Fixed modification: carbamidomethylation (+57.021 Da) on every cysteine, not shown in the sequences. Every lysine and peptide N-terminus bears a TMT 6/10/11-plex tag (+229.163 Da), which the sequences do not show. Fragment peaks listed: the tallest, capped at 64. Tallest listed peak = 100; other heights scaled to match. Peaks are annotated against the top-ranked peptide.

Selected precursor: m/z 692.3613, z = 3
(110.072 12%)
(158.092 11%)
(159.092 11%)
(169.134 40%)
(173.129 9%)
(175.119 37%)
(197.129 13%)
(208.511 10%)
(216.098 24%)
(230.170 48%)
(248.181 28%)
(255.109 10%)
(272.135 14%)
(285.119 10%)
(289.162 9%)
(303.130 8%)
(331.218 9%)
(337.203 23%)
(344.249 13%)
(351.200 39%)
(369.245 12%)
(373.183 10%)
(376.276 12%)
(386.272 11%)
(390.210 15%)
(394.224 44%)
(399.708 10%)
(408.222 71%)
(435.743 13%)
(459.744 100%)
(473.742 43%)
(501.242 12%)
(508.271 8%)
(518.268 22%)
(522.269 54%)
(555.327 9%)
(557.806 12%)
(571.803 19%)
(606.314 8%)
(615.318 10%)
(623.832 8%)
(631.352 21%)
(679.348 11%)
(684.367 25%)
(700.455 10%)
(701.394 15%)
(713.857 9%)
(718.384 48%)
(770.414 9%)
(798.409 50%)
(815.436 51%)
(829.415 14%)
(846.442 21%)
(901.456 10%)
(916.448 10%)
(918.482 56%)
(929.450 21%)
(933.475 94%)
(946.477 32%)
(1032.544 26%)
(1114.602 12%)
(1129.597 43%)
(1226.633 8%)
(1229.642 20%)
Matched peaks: y1 +R at 175.119, y2 +N at 289.162, y3 +T at 390.210, y4 +Q at 518.268, y5 +L at 631.352, y6 +S at 718.384, y7 +Q at 846.442, y8 +S at 933.475, y9 +V at 1032.544, y10 +P at 1129.597, b1 +R at 386.272, b3 +WE at 701.394, b3 2+ at 351.200, b4 +N at 815.436, b4 2+ at 408.222, b5 +M at 946.477, b5 2+ at 473.742, b6 2+ +P at 522.269, b7 2+ +V at 571.803, b8 +S at 1229.642, b8 2+ at 615.318, b9 2+ +Q at 679.348, y1-NH3 at 158.092, y2-NH3 at 272.135, y3-NH3 at 373.183, y4-NH3 at 501.242, y7-NH3 at 829.415, y8-NH3 at 916.448, b2-NH3 at 555.327, b3-NH3 at 684.367, b4-NH3 at 798.409, b4-NH3 2+ at 399.708, b5-NH3 at 929.450, b8-H2O 2+ at 606.314, b10-H2O 2+ at 713.857, a5 at 918.482, internal PV-CO at 169.134, internal PV at 197.129, internal SQ at 216.098, internal SQS-H2O at 285.119, internal SQS at 303.130, Imm-W at 159.092, whole tag at 230.170
Putative peptide: RWENMPVSQSLQTNR, probability 0.99
Elemental formula: C85[13C]4H144N27[15N]O27S
Error: +1.9 ppm
Intensity explained: 75%
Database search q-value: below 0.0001
Protein: Vacuolar protein-sorting-associated protein 36 (VPS36, Q86VN1)
Residues whose order the peaks leave open: W2-E3

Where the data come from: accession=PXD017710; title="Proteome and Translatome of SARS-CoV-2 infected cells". The specimen is from Homo sapiens. Recorded for this sample: run type: fraction series; material: cells; fraction: 6. enzyme=trypsin. The fragmentation method was HCD, and the measurements were made on Q Exactive HF.